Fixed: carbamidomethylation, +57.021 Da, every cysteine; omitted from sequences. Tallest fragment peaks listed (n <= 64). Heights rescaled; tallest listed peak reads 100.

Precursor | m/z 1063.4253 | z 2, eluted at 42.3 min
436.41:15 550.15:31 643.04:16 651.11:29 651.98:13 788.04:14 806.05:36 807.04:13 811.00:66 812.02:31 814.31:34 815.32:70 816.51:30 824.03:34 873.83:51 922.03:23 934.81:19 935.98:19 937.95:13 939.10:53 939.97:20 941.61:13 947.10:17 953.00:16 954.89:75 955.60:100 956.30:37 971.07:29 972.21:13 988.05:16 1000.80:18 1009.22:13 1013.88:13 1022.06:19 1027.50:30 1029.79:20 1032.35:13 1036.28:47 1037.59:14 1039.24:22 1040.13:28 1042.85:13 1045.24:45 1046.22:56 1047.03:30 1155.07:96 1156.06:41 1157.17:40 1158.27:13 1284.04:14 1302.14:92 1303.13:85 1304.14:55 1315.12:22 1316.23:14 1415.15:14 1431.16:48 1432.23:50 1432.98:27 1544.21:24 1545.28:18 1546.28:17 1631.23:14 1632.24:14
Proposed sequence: SEYN(deam)SLEFSEQCTNCEK (probable)
Formula: C86H128N22O37S2; Precursor error: +5.1 ppm; Share of listed intensity explained: 54%; Backbone bonds with an ion: 11 of 16; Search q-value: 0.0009; Neutral mass: 2124.836 Da
Interpreted peaks: {"y15 2+": 955.60, "y9": 1155.07, "y10": 1302.14, "y10 iso1": 1303.13, "y6": 811.00, "y7": 939.10, "y14 2+": 873.83, "y11 iso1": 1432.23, "y11": 1431.16, "y9 iso1": 1156.06, "b7-H2O": 806.05, "b7": 824.03, "y4": 550.15, "y6 iso1": 812.02, "y5": 651.11, "b8": 971.07, "b9-H2O": 1040.13, "y12": 1544.21, "y7-NH3": 922.03, "b11": 1315.12, "y7 iso1": 939.97, "y12 iso1": 1545.28, "b8-H2O": 953.00, "y13": 1631.23, "y13 iso1": 1632.24, "b11 iso1": 1316.23, "y5 iso1": 651.98, "b8 iso1": 972.21}

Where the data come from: The digestion used trypsin. The experiment used CID for fragmentation. Fragments were measured at unit resolution, so match them within 0.5 m/z.